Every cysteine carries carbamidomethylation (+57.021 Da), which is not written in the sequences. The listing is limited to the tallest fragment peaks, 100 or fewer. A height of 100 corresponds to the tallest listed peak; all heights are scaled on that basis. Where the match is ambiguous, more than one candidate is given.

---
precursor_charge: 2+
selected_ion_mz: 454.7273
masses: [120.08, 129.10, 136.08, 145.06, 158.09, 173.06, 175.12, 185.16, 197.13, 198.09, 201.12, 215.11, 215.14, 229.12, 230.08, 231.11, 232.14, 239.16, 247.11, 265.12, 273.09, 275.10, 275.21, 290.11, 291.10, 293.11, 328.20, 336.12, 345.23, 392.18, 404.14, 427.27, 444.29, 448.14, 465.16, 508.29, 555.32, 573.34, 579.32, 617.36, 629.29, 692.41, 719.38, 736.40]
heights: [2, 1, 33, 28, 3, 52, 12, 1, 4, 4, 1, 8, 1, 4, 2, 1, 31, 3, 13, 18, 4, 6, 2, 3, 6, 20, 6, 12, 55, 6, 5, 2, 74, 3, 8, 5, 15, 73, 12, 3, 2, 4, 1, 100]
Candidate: [Carbamyl]-EYEVIGR - 90%
PTMs: carbamylation on the N-terminus; Chemical formula: C39H61N11O14; Calculated monoisotopic mass: 907.4399 Da; Error: +0.1 ppm; Share of listed intensity explained: 87%; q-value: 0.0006; Order not shown by the fragments: none
Peaks accounted for: y1 = 175.12, y2 = 232.14, y3 = 345.23, y4 = 444.29, y5 = 573.34, y6 = 736.40, b1 = 173.06, b2 = 336.12, b3 = 465.16, y1-NH3 = 158.09, y2-NH3 = 215.11, y3-NH3 = 328.20, y4-NH3 = 427.27, y5-H2O = 555.32, a1 = 145.06, internal-EV-CO = 201.12, internal-EV = 229.12, internal-YE-CO = 265.12, internal-YE-H2O = 275.10, internal-YE = 293.11, internal-YEV = 392.18, imm(Y) = 136.08

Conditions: Species in the dataset: Spodoptera frugiperda and Trichoplusia ni. Recorded for this sample: strain: High Five; material: cells; extract: tryptic peptides, high pH reversed-phase prefractionated; method: MaxQuant Andromeda peak list, HCD FTMS. The protease used was trypsin. Note that fragments of known charge are reported as if singly charged.